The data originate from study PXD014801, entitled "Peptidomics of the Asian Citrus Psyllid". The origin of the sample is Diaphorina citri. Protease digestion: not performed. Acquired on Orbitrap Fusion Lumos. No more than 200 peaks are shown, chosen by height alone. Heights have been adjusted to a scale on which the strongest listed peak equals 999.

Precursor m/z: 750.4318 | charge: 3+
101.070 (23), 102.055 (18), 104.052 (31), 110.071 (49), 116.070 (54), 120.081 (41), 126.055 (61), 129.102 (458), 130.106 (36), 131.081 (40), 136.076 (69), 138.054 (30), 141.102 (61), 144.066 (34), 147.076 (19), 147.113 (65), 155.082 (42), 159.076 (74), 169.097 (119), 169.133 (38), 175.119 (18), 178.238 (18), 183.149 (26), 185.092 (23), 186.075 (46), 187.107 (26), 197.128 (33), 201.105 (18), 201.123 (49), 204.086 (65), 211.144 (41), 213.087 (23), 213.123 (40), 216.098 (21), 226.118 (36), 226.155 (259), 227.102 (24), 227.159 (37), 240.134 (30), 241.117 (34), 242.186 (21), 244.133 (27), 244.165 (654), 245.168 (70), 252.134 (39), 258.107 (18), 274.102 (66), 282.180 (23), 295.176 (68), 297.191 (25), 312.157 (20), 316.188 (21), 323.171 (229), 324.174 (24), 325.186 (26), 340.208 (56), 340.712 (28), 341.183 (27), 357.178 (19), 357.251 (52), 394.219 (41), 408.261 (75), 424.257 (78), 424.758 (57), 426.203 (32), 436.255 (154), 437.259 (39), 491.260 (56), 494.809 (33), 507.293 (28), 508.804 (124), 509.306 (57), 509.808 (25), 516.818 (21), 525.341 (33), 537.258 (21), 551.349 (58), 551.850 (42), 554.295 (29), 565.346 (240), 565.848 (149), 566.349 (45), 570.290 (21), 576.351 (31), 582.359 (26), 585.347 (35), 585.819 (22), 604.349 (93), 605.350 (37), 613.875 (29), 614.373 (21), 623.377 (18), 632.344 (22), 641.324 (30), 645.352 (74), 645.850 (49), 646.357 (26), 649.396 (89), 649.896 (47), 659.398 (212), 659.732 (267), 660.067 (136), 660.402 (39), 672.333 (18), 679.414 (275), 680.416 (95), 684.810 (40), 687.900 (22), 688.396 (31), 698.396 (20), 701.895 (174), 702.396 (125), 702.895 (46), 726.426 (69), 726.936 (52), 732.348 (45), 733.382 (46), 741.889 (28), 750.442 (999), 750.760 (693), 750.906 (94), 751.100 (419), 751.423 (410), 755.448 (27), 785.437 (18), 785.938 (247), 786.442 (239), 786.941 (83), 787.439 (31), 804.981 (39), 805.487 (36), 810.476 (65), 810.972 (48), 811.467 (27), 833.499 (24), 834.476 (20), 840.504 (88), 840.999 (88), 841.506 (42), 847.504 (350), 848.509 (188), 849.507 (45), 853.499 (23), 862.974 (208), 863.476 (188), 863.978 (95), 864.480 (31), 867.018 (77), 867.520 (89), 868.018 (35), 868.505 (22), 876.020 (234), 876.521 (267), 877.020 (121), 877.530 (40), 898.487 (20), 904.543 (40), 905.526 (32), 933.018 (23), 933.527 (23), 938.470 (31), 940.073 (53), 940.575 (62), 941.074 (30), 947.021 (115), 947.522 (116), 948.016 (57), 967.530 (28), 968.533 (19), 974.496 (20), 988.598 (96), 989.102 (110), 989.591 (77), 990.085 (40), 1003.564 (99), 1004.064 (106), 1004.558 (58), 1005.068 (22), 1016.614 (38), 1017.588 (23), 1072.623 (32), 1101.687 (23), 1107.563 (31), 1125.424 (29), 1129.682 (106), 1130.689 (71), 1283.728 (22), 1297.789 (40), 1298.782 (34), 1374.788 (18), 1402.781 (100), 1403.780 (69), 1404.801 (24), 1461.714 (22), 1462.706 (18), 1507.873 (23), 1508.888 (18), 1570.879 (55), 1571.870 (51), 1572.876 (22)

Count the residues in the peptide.
24 residues long.

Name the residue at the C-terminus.
K = lysine.

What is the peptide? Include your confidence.
SADPKAAVRAPGPALPAPGPALPK
Chance of being right: 99%

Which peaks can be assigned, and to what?
y2 (244.165); y1-H2O (129.102); y9 (847.504); y7 (679.414); y21^3+ isotope (659.732); y19^2+ isotope (876.521); y2-H2O (226.155); b17^2+ (785.938); b17^2+ isotope (786.442); y19^2+ (876.020); int. APGP (323.171); y21^3+ (659.398); b19^2+ (862.974); b19^2+ isotope (863.476); y9 isotope (848.509); b15^2+ (701.895); int. PGPAL (436.255); y21^3+ 2nd isotope (660.067); b15^2+ isotope (702.396); y19^2+ 2nd isotope (877.020); int. AP (169.097); b21^2+ isotope (947.522); b21^2+ (947.021); y21^2+ isotope (989.102); b22^2+ isotope (1004.064); b15 (1402.781); b22^2+ (1003.564); y21^2+ (988.598); b19^2+ 2nd isotope (863.978); y7 isotope (680.416); y18^2+ isotope (840.999); y18^2+ (840.504); b17^2+ 2nd isotope (786.941); y9^2+ (424.257); b2 (159.076); b14^2+ (645.352); y2 isotope (245.168); b15 isotope (1403.780); b3 (274.102); y1 (147.113); y20^2+ isotope (940.575); int. AP-CO (141.102); b22^2+ 2nd isotope (1004.558); y9^2+ isotope (424.758); b21^2+ 2nd isotope (948.016); y7^2+ (340.208); int. PAPGPA (491.260); b17 (1570.879); y20^2+ (940.073); y3 (357.251); b17 isotope (1571.870); b14^2+ isotope (645.850); b15^2+ 2nd isotope (702.895); y9 2nd isotope (849.507); y18^2+ 2nd isotope (841.506); int. PG (155.082); int. LP (211.144); a2 (131.081); y21^3+ 3rd isotope (660.402); int. PGPAL isotope (437.259); int. PGP (252.134); y17^2+ (804.981); y2-H2O isotope (227.159); int. APG (226.118); y1-H2O isotope (130.106); y17^2+ isotope (805.487); y5 (525.341); y23-H2O^2+ (1072.623); b19^2+ 3rd isotope (864.480); b17^2+ 3rd isotope (787.439); y20^2+ 2nd isotope (941.074); b7 (641.324); y7^2+ isotope (340.712); b10 (967.530); y16^2+ (755.448); int. DPK (341.183); y6 (582.359); int. LP-CO (183.149); b14^2+ 2nd isotope (646.357); int. PKA (297.191); int. APGP isotope (324.174); int. DP (213.087); int. PAL (282.180); int. DP-CO (185.092); b17 2nd isotope (1572.876); b22^2+ 3rd isotope (1005.068); b6 (570.290); b7-H2O^2+ (312.157); b18^2+ (834.476); b10 isotope (968.533); a15 (1374.788)